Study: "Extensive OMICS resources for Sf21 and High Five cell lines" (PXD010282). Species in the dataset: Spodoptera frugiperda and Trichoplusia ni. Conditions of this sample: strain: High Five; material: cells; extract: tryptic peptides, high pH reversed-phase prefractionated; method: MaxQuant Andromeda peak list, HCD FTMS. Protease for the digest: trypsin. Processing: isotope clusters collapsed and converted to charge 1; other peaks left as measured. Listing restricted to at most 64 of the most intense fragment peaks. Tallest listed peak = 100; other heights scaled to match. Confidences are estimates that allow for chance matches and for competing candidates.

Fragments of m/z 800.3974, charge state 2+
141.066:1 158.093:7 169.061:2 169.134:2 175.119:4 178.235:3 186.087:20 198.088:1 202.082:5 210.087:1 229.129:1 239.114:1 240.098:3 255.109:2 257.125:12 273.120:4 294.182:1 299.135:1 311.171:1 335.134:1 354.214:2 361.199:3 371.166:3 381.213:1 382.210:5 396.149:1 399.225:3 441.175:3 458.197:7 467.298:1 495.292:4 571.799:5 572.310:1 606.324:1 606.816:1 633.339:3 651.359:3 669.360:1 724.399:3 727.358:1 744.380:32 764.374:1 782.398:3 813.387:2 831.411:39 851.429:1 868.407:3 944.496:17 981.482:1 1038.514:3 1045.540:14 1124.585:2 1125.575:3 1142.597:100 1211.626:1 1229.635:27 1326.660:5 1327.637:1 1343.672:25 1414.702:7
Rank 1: NAANSPTLSPTNAWR
Est. probability: 0.99
Other candidates: none in contention
Modifications: none; Molecular formula: C68H106N22O23; Matched intensity: 85%; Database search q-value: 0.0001; Protein match: Glucocorticoid-induced transcript 1 protein-like (LOC113498542, A0A7E5W1I8); Taxon: Trichoplusia ni; Neutral mass: 1598.780 Da
Marked peaks: 158.093 a2+; 169.061 b2-NH3+; 175.119 y1+; 186.087 b2+; 202.082 int. NS; 229.129 a3+; 239.114 b3-H2O+; 240.098 b3-NH3+; 255.109 int. ANS-H2O; 257.125 b3+; 273.120 int. ANS; 299.135 int. NSP; 361.199 y2+; 371.166 b4+; 399.225 int. SPTL; 441.175 b5-NH3+; 458.197 b5+; 571.799 y10++; 727.358 y6-NH3+; 744.380 y6+; 831.411 y7+; 944.496 y8+; 1045.540 y9+; 1124.585 y10-H2O+; 1125.575 y10-NH3+; 1142.597 y10+; 1211.626 y11-H2O+; 1229.635 y11+; 1343.672 y12+; 1414.702 y13+